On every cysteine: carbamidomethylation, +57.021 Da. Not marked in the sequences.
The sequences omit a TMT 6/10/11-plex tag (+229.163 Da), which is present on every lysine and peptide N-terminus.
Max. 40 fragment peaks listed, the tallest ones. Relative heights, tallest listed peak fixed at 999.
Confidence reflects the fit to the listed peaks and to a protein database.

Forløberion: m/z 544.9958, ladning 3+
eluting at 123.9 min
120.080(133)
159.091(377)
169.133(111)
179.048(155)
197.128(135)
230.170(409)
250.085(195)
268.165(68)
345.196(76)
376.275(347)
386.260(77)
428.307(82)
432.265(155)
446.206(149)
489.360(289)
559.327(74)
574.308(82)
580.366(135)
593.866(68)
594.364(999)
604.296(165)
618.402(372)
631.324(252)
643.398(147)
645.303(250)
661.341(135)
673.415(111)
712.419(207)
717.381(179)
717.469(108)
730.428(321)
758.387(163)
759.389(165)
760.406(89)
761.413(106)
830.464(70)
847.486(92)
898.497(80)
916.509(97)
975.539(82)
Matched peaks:
- 376.275: y1
- 489.360: y2
- 618.402: y3
- 717.469: y4
- 643.398: b5
- 730.428: b6
- 916.509: b7
- 712.419: b6-H2O
- 898.497: b7-H2O
- 159.091: W immonium
- 230.170: tag ion
Proposed sequence: AVGSVSWVELK (confident, 99%)
Mass error: +0.2 ppm
Share of listed intensity explained: 38%
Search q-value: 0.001
Protein match: Chloride channel protein (LOC101084978, A0ABI8ANA9)
Protein positions: 664-674
Residues whose order the peaks leave open: A1-V5

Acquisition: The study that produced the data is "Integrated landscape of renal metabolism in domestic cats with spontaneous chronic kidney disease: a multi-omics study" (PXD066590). Origin (species): Felis catus. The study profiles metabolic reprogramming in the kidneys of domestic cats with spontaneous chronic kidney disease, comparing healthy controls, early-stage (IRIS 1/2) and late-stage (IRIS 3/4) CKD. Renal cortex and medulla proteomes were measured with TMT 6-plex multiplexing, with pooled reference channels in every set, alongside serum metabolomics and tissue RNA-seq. Conditions of this sample: material: kidney medulla. The peptides result from digestion with trypsin. Instrument | Orbitrap Fusion Lumos.